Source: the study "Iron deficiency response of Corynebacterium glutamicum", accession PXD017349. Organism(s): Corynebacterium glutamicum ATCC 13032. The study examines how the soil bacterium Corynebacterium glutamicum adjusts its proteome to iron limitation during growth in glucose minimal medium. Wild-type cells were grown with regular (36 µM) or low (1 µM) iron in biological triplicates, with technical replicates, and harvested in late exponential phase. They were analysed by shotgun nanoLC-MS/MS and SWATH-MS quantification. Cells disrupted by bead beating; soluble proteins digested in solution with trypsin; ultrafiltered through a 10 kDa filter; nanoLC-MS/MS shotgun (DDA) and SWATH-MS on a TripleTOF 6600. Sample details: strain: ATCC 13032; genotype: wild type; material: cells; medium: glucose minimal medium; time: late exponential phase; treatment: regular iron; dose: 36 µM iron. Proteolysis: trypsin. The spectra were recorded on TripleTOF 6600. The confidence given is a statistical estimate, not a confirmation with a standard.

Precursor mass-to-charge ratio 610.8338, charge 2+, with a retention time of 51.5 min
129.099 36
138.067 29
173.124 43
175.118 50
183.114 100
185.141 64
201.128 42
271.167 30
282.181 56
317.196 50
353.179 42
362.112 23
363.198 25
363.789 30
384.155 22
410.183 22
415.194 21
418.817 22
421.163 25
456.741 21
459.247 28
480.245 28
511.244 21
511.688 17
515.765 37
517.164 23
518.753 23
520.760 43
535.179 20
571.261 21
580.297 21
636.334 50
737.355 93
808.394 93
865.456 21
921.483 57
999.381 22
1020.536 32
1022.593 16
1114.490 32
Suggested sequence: VTVIATGFDAAR
ID confidence: firm
Modified residues: none | Precursor mass error: -2.5 ppm | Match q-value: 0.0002 | Protein: Cell division protein FtsZ (ftsZ, P94337) | Position in protein: 305-316 | Protein's organism: Corynebacterium glutamicum | Order not fixed by the main ion series: V1-T2, T6-D9
Assigned peaks:
m/z 175.118: y1
m/z 183.114: b2-H2O
m/z 282.181: b3-H2O
m/z 317.196: y3
m/z 415.194: y4-NH3
m/z 737.355: y7
m/z 808.394: y8
m/z 921.483: y9
m/z 1020.536: y10